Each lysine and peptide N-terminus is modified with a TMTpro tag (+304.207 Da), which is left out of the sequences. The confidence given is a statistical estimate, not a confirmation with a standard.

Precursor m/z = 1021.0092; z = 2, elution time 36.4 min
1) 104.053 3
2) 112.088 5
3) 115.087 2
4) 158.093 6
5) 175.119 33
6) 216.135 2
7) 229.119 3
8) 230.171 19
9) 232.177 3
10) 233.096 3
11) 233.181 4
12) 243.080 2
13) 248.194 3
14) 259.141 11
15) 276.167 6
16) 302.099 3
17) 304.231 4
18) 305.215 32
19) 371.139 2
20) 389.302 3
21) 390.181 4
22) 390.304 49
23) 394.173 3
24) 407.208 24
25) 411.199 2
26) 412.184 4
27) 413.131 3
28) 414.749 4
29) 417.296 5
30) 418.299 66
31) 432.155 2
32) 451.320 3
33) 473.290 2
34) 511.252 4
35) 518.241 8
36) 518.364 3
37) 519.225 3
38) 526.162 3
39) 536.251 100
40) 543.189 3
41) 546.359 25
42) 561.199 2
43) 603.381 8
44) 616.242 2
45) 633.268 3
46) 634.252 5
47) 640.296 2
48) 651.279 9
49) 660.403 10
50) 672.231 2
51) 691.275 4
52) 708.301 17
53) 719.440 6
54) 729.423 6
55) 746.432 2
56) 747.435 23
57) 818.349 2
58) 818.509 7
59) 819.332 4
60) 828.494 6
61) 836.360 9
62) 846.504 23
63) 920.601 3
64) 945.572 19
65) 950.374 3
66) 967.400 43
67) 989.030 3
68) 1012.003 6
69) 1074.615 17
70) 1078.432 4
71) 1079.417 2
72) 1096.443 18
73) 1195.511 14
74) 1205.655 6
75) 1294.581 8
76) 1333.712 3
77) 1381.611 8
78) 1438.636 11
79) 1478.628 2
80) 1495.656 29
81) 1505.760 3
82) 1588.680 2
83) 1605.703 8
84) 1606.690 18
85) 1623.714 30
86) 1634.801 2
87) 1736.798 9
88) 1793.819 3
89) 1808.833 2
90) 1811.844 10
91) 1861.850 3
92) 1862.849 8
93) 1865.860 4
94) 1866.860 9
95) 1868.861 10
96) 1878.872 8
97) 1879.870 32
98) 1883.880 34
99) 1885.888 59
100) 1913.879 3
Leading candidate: IQGGSVVEMQGDEMTR
Probability correct: 99%
Runners-up: none found
Elemental formula: C77[13C]7H142N22[15N]2O30S2; Calculated mass: 2039.9941 Da; Precursor error: +4.8 ppm; Protein: Isocitrate dehydrogenase [NADP] cytoplasmic (Idh1, O88844); Location: 5-20; Precursor neutral mass: 2040.004 Da
Matched peaks: M immonium (104.053), R-NH3 immonium (112.088), y1-NH3 (158.093), y1 (175.119), internal VE (229.119), internal MT (233.096), y2-NH3 (259.141), y2 (276.167), internal GDE (302.099), intact tag (305.215), y3-NH3 (390.181), a1 (390.304), y3 (407.208), b1 (418.299), internal MQGD (432.155), y4-H2O (518.241), a2 (518.364), y4-NH3 (519.225), y4 (536.251), b2 (546.359), b3 (603.381), y5-H2O (633.268), y5-NH3 (634.252), y5 (651.279), b4 (660.403), y6-NH3 (691.275), y6 (708.301), a5 (719.440), b5-H2O (729.423), b5 (747.435), y7-H2O (818.349), a6 (818.509), y7-NH3 (819.332), b6-H2O (828.494), y7 (836.360), b6 (846.504), b7 (945.572), y8-NH3 (950.374), y8 (967.400), parent-H2O++ (1012.003), b8 (1074.615), y9-H2O (1078.432), y9-NH3 (1079.417), y9 (1096.443), y10 (1195.511), b9 (1205.655), y11 (1294.581), b10 (1333.712), y12 (1381.611), y13 (1438.636), y14-NH3 (1478.628), y14 (1495.656), b12 (1505.760), y15-H2O (1605.703), y15-NH3 (1606.690), y15 (1623.714), b13 (1634.801)

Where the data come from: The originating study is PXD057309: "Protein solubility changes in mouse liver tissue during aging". Derived from Mus musculus. The sample: run type: fraction series; material: liver; fraction: 22. The protease used was trypsin. These are HCD spectra acquired on Orbitrap Exploris 480.